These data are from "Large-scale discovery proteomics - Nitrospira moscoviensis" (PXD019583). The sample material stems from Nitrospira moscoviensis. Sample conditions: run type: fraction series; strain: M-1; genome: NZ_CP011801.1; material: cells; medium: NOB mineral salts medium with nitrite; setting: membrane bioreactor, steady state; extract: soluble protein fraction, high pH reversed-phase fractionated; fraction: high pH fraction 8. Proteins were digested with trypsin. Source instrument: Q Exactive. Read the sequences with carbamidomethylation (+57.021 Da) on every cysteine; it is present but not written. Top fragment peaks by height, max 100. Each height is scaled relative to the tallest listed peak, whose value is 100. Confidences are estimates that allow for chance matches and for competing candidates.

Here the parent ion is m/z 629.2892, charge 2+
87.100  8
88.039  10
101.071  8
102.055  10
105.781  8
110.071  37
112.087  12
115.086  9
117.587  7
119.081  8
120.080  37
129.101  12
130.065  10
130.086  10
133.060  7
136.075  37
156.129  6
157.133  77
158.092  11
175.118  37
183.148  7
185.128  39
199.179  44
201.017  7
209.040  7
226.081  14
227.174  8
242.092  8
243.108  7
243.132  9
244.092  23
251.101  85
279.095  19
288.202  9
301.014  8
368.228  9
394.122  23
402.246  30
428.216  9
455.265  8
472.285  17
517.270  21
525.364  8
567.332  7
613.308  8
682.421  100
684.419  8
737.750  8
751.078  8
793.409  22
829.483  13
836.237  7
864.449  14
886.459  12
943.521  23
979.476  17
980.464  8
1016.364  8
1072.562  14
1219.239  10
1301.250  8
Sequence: DYDAYLDLNR
Est. probability: 99%
Mass error: -2.8 ppm
Cleavages seen: 6 of 9
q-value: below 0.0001
Protein match: Putative 3-oxoacyl-(Acyl-carrier-protein) reductase (NITMOv2_4239, A0A0K2GI21)
Stretches of unproven order: D1-Y2, Y5-L6, L8-N9
Peak identities: 88.039 a1 | 112.087 immonium R-NH3 | 136.075 immonium Y | 158.092 y1-NH3 | 175.118 y1 | 251.101 a2 | 279.095 b2 | 394.122 b3 | 402.246 y3 | 517.270 y4 | 793.409 y6 | 864.449 y7 | 979.476 y8